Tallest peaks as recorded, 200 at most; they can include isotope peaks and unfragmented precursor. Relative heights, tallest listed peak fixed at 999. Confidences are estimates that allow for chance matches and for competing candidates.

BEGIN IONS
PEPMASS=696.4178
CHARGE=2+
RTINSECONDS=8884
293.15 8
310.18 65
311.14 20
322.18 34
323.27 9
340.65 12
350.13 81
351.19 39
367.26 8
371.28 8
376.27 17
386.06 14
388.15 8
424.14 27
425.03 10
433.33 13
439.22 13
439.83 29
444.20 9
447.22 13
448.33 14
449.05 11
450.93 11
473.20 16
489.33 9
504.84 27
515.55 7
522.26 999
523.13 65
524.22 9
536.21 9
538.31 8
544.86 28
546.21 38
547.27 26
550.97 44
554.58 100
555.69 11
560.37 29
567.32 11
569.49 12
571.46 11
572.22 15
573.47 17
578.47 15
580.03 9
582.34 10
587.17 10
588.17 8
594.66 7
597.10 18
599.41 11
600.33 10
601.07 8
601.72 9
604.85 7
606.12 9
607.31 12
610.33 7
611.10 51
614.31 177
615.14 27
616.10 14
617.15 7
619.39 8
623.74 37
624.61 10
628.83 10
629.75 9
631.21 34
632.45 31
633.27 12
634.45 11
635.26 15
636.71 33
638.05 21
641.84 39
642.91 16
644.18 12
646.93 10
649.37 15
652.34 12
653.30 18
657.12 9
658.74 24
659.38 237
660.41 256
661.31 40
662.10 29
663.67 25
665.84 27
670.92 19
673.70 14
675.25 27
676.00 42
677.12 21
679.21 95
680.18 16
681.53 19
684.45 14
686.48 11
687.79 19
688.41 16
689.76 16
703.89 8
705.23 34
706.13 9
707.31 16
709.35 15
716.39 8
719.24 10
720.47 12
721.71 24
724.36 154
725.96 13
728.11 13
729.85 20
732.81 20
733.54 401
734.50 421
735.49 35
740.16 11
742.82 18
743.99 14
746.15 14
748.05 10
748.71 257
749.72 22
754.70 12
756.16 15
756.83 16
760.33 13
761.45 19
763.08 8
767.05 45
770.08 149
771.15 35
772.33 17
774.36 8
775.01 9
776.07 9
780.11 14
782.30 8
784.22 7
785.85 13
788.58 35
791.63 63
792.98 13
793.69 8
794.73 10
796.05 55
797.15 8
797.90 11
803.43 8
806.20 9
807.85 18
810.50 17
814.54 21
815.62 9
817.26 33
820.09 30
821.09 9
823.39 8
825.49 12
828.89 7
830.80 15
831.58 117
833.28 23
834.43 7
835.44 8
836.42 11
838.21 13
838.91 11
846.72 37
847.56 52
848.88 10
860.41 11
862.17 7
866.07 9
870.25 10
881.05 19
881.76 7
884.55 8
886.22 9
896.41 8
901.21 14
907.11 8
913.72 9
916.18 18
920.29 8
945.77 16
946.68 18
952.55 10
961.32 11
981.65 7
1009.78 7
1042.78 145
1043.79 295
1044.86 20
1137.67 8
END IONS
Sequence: YWPVIPLK[+229.1629]F [99%]
Modified residues: a TMT 6/10/11-plex tag on K8 | Elemental formula: C70[13C]4H107N12[15N]O13 | Monoisotopic mass: 1390.8216 Da | Cleavages seen: 3 of 8 | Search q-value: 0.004 | Source protein: Gem-associated protein 8 (GEMIN8, Q9NWZ8) | Location: 234-242 | Stretches of unproven order: Y1-W2, P3-V4, P6-F9
Peak identities:
a2 322.18
b2 350.13
y7^2+ 522.26
b4 546.21
b5 659.38
y4 733.54
y5 846.72
y7 1042.78

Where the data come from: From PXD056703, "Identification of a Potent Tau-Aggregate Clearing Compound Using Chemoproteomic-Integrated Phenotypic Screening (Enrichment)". The sample material stems from Homo sapiens. Conditions of this sample: strain: SH-SY5Y; material: cell lysate; extract: streptavidin enrichment of probe-labelled proteins. The enzyme used for digestion was trypsin. Instrument: Orbitrap Fusion Lumos (fragmentation by CID). Fragment masses are of low resolution, good to about 0.5 m/z.